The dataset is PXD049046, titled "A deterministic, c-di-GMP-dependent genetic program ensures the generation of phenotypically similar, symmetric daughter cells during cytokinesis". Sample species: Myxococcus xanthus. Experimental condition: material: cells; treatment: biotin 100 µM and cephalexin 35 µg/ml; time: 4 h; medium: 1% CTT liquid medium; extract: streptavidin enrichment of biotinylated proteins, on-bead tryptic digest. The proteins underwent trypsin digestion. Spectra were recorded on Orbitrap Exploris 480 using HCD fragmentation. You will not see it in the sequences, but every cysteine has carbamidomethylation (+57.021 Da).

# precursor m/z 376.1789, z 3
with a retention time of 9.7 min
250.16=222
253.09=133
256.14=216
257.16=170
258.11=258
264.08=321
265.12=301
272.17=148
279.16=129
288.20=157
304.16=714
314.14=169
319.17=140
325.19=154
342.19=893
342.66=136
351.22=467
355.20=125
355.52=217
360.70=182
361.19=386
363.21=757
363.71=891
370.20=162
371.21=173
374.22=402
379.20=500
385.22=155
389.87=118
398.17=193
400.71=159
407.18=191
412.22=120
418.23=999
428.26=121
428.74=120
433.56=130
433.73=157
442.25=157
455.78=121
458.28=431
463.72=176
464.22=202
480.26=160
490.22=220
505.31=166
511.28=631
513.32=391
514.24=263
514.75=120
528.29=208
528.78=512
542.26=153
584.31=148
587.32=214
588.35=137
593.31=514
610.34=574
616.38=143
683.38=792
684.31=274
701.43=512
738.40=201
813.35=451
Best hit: CMPQVHGAAR, probability 99%
Mass error: -2.0 ppm
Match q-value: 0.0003
Taxon: Myxococcus xanthus
Neutral mass: 1125.515 Da
Interpreted peaks:
ion	m/z
y5²⁺	256.14
a2	264.08
y8³⁺	279.16
internal PQV	325.19
y7-NH3²⁺	361.19
y4	374.22
y8²⁺	418.23
y5	511.28
y6	610.34
y7	738.40